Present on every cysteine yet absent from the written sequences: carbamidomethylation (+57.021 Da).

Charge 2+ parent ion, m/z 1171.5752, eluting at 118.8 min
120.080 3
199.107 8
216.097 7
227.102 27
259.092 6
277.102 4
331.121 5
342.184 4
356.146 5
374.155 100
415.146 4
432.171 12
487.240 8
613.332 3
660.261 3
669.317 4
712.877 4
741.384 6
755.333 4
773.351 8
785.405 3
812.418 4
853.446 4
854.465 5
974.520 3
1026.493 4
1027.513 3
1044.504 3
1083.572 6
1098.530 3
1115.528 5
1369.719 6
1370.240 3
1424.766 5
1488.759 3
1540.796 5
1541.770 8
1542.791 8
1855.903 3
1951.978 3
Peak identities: 277.10 (y2 +EE), 374.16 (y3 +P), 487.24 (y4 +L), 785.41 (y7 +LNA), 216.10 (b2 +TN), 331.12 (b3 +D), 432.17 (b4 +T), 660.26 (b6 +PM), 773.35 (b7 +I), 1044.50 (b10 +GTL), 1115.53 (b11 +A), 1855.90 (b19), 259.09 (y2-H2O), 356.15 (y3-H2O), 415.15 (b4-NH3), 755.33 (b7-H2O), 1026.49 (b10-H2O), 1098.53 (b11-NH3), 1951.98 (b20-NH3), 199.11 (int(TP)), 227.10 (int(PE)), 342.18 (int(PMI)), 613.33 (int(PMIGTL))
ID: TNDTPMIGTLAGANSLLNALPEE (prob. 0.99)
Molecular formula: C99H164N26O37S | Bonds covered: 11 of 22 | Peptide ends: one end was not made by the enzyme

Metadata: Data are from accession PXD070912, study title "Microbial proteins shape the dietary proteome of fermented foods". Sample details: material: tempeh; extract: SDS lysate, S-Trap tryptic peptides. The digest was prepared with trypsin. Acquisition: HCD on Orbitrap Exploris 480.